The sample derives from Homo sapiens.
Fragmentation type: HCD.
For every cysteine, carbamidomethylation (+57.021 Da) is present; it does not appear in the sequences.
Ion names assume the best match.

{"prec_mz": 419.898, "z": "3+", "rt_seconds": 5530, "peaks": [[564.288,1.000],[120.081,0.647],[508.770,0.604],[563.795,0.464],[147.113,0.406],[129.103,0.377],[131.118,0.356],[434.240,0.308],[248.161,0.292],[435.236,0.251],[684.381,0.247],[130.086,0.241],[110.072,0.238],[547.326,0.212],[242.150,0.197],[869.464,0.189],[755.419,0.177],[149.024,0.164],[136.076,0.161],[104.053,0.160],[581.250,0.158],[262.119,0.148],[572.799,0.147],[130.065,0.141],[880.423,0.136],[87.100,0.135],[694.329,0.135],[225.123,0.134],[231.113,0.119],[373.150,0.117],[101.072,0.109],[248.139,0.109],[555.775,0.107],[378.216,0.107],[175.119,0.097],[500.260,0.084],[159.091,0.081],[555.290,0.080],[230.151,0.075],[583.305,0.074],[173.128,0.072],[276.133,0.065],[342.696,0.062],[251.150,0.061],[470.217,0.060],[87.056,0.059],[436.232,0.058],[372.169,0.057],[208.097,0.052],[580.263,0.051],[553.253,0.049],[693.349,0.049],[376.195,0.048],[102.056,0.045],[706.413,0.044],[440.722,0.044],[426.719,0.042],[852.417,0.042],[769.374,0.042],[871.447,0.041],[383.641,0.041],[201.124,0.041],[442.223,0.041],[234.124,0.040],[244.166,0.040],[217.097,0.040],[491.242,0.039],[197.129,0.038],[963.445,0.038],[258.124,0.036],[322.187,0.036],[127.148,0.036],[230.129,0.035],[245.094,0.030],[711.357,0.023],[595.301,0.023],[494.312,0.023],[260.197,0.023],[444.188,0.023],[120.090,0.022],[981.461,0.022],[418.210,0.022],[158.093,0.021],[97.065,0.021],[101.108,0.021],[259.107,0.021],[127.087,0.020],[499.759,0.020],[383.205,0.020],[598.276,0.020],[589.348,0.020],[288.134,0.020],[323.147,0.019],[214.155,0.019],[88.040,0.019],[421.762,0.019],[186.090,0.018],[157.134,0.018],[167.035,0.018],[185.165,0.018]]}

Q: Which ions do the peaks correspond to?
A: 147.113: y1 +K, 248.161: y2 +T, 434.240: y3 +W, 547.326: y4 +I, 684.381: y5 +H, 342.696: y5^2, 755.419: y6 +A, 378.216: y6^2, 869.464: y7 +N, 435.236: y7^2, 508.770: y8^2 +F, 572.799: y9^2 +Q, 242.150: b2 +IQ, 711.357: b6, 129.103: y1-18, 130.086: y1-17, 230.151: y2-18, 426.719: y7-17^2, 500.260: y8-17^2, 563.795: y9-18^2, 564.288: y9-17^2, 225.123: b2-17, 693.349: b6-18, 694.329: b6-17, 214.155: a2, 234.124: int FN-28, 248.139: int QF-28, 251.150: int HI, 262.119: int FN, 276.133: int QF, 288.134: int WT, 322.187: int AHI, 323.147: int NAH, 436.232: int NAHI, 470.217: int FNAH, 87.056: imm N, 101.072: imm Q, 101.108: imm K, 110.072: imm H, 120.081: imm F, 159.091: imm W

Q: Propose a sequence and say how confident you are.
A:
1) IQFNAHIWTK (confidence 0.99)

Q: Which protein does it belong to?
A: Oxysterol-binding protein-related protein 9 (OSBPL9, Q96SU4), residues 517 to 526.

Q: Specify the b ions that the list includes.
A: b2 and b6.